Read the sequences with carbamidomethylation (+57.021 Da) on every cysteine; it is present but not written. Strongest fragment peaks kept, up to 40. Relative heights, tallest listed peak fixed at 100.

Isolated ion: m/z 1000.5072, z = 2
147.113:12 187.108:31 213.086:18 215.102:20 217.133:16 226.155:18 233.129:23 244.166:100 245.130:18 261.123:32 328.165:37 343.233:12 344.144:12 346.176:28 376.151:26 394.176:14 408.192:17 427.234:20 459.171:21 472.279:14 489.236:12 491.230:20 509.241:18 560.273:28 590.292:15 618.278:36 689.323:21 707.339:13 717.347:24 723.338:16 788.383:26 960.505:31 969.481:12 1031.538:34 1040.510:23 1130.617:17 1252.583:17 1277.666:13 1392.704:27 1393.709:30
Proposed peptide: YPFTVDFVAPDYIEVPK - almost certain
Modifications: none | Formula: C98H138N18O27 | Calculated monoisotopic mass: 1998.9979 Da | Mass error: +1.0 ppm | Intensity explained: 88% | From protein: S1/P1 Nuclease (Bd0441, Q6MQM4) | Species: Bdellovibrio bacteriovorus | Neutral mass: 1999.000 Da | Residues whose order the peaks leave open: Y1-P2, P10-D11, Y12-I13
Assigned peaks:
y1 147.113
internal-VD-CO 187.108
internal-PD 213.086
internal-VD 215.102
internal-PF-CO 217.133
y2-H2O 226.155
a2 233.129
y2 244.166
internal-PF 245.130
b2 261.123
internal-PFT-H2O 328.165
y3 343.233
internal-PFT 346.176
internal-PDY 376.151
b3 408.192
y4 472.279
internal-PDYI 489.236
b4-H2O 491.230
b4 509.241
internal-PFTVD 560.273
b5-H2O 590.292
internal-PDYIE 618.278
internal-PFTVDF 707.339
internal-PDYIEV 717.347
b6 723.338
y8 960.505
b8 969.481
y9 1031.538
b9 1040.510
y10 1130.617
b11 1252.583
y11 1277.666
y12 1392.704
y12 isotope 1393.709

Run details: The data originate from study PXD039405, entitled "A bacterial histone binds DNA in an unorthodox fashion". Cleaved with trypsin. Fragmentation | HCD.